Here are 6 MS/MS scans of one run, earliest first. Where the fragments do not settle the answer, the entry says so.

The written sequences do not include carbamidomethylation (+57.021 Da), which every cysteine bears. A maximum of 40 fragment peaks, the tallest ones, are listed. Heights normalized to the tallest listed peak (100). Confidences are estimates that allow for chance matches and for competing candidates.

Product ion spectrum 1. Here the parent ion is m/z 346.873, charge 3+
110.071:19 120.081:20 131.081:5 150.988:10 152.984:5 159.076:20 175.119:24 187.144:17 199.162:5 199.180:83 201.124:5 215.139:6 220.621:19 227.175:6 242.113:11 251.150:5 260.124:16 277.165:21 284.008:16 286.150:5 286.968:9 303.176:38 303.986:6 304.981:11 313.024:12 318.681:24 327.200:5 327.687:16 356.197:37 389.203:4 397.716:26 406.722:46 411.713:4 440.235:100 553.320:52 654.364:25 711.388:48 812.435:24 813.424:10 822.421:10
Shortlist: {"LITGTLHQR": 0.99}
Mods: none | Chemical formula: C45H79N15O13 | Protein match: V-type proton ATPase subunit d 1 (ATP6V0D1, P61421) | Protein's organism: Homo sapiens
Peaks accounted for: y(1)+ = 175.12, y(2)+ = 303.18, y(3)+ = 440.24, y(3)++ = 220.62, y(4)+ = 553.32, y(4)++ = 277.17, y(5)+ = 654.36, y(5)++ = 327.69, y(6)+ = 711.39, y(6)++ = 356.20, y(7)+ = 812.44, y(7)++ = 406.72, b(2)+ = 227.18, y(2)-NH3+ = 286.15, y(5)-H2O++ = 318.68, y(7)-H2O++ = 397.72, a(2)+ = 199.18, int(TG-CO) = 131.08, int(TG) = 159.08, int(IT-CO) = 187.14, int(IT) = 215.14, int(TGT-H2O) = 242.11, int(LH) = 251.15, int(TGT) = 260.12, immonium H = 110.07

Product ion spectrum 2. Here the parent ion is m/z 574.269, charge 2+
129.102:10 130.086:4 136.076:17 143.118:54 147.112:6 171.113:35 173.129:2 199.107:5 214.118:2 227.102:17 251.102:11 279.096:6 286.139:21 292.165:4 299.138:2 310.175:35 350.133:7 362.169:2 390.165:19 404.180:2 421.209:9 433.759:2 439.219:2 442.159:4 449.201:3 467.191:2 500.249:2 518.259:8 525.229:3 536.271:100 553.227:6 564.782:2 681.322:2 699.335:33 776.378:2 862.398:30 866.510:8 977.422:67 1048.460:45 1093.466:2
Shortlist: {"VADYYPEYK": 0.99}
Mods: none | Chemical formula: C55H74N10O17 | Protein match: V-type proton ATPase subunit d 1 (ATP6V0D1, P61421) | Protein's organism: Homo sapiens
Peaks accounted for: y(1)+ = 147.11, y(2)+ = 310.18, y(3)+ = 439.22, y(4)+ = 536.27, y(5)+ = 699.34, y(6)+ = 862.40, y(7)+ = 977.42, y(8)+ = 1048.46, b(2)+ = 171.11, b(3)+ = 286.14, b(4)+ = 449.20, y(1)-H2O+ = 129.10, y(1)-NH3+ = 130.09, y(2)-H2O+ = 292.17, y(3)-H2O+ = 421.21, y(4)-H2O+ = 518.26, y(5)-H2O+ = 681.32, a(2)+ = 143.12, int(PE-CO) = 199.11, int(PE) = 227.10, int(DY-CO) = 251.10, int(DY) = 279.10, int(ADY) = 350.13, int(YPE) = 390.17, int(DYY) = 442.16, int(YYPE) = 553.23, immonium Y = 136.08

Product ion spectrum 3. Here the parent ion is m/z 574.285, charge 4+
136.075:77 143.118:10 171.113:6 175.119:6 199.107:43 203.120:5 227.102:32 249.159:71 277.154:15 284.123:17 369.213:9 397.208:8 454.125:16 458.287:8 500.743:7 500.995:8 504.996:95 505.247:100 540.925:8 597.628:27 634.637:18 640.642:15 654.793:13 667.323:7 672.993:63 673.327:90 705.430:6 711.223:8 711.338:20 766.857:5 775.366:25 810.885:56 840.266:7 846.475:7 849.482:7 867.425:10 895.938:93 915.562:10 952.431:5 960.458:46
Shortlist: {"LYPEGLAQ[Deamidated]LARADDYEQVKN": 0.20, "LYPEGLAQLARADDYEQ[Deamidated]VKN": 0.20, "LYPEGLAQLARADDYEQVKN[Deamidated]": 0.15}
Peaks accounted for, taking the likeliest candidate: y(18)+++ = 673.33, b(2)+ = 277.15, y(13)-H2O++ = 766.86, a(2)+ = 249.16, int(PEG) = 284.12, int(PEGL) = 397.21, immonium Y = 136.08

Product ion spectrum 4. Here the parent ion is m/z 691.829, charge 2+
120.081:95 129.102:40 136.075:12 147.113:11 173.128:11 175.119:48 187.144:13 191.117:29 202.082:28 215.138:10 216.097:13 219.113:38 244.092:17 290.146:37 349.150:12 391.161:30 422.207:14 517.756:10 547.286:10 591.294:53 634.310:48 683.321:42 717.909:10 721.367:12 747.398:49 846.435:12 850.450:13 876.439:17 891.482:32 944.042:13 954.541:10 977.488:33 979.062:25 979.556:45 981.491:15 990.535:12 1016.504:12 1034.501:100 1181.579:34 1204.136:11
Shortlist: {"NSFGTELSKEDR": 0.99}
Mods: none | Chemical formula: C57H91N17O23
Peaks accounted for: y(1)+ = 175.12, y(2)+ = 290.15, y(4)+ = 547.29, y(5)+ = 634.31, y(6)+ = 747.40, y(7)+ = 876.44, y(8)+ = 977.49, y(9)+ = 1034.50, y(9)++ = 517.76, y(10)+ = 1181.58, y(10)++ = 591.29, b(2)+ = 202.08, b(3)+ = 349.15, y(9)-H2O+ = 1016.50, p-NH3++ = 683.32, immonium F = 120.08

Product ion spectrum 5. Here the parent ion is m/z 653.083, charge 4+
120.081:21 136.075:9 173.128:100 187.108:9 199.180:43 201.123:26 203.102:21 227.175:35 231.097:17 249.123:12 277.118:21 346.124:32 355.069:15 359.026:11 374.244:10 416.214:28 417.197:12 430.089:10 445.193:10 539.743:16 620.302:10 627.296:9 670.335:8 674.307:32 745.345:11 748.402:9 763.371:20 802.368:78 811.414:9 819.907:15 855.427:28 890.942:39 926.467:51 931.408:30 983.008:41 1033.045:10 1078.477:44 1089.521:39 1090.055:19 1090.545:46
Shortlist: {"SLTEDVLAAALADHLPEDKWSAEK": 0.99}
Mods: none | Chemical formula: C115H181N29O40 | Protein match: GPI-anchor transamidase component PIGS (PIGS, Q96S52) | Protein's organism: Homo sapiens
Peaks accounted for: y(5)+ = 620.30, y(6)+ = 748.40, y(9)+ = 1089.52, y(11)++ = 670.34, y(13)++ = 763.37, y(14)++ = 819.91, y(15)++ = 855.43, y(16)++ = 890.94, y(17)++ = 926.47, y(18)++ = 983.01, y(20)++ = 1090.06, b(2)+ = 201.12, y(4)-H2O+ = 416.21, y(4)-NH3+ = 417.20, b(6)-H2O+ = 627.30, b(8)-H2O+ = 811.41, a(2)+ = 173.13, int(TE-CO) = 203.10, int(TE) = 231.10, int(TED) = 346.12, int(TEDV) = 445.19

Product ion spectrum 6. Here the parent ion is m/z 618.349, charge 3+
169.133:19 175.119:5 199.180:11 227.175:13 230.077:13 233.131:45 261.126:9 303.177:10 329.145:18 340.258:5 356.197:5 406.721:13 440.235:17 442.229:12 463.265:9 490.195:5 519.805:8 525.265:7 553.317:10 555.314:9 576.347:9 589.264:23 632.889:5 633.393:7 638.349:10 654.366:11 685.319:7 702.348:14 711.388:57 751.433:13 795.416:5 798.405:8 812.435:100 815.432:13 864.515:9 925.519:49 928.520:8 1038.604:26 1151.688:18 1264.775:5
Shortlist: {"M[Oxidation]IDNVILLITGTLHQR": 0.99}
Mods: oxidation on M1 | Chemical formula: C81H141N23O24S | Protein match: V-type proton ATPase subunit d 1 (ATP6V0D1, P61421) | Protein's organism: Homo sapiens
Peaks accounted for: y(1)+ = 175.12, y(2)+ = 303.18, y(3)+ = 440.24, y(4)+ = 553.32, y(5)+ = 654.37, y(6)+ = 711.39, y(6)++ = 356.20, y(7)+ = 812.44, y(7)++ = 406.72, y(8)+ = 925.52, y(8)++ = 463.27, y(9)+ = 1038.60, y(9)++ = 519.81, y(10)+ = 1151.69, y(10)++ = 576.35, y(11)+ = 1264.78, y(11)++ = 632.89, b(2)+ = 261.13, b(4)+ = 490.20, b(5)+ = 589.26, b(6)+ = 702.35, b(7)+ = 815.43, b(8)+ = 928.52, y(7)-NH3+ = 795.42, b(5)-CH4SO+ = 525.27, b(6)-CH4SO+ = 638.35, b(6)-NH3+ = 685.32, b(7)-CH4SO+ = 751.43, b(7)-NH3+ = 798.41, b(8)-CH4SO+ = 864.52, a(2)+ = 233.13, int(IL-CO) = 199.18, int(IL) = 227.18, int(DN) = 230.08, int(DNV) = 329.15, int(ILL) = 340.26, int(IDNV) = 442.23, y(11)++ isotope = 633.39

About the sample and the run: The sample was obtained from Homo sapiens. How were the ions fragmented? By HCD.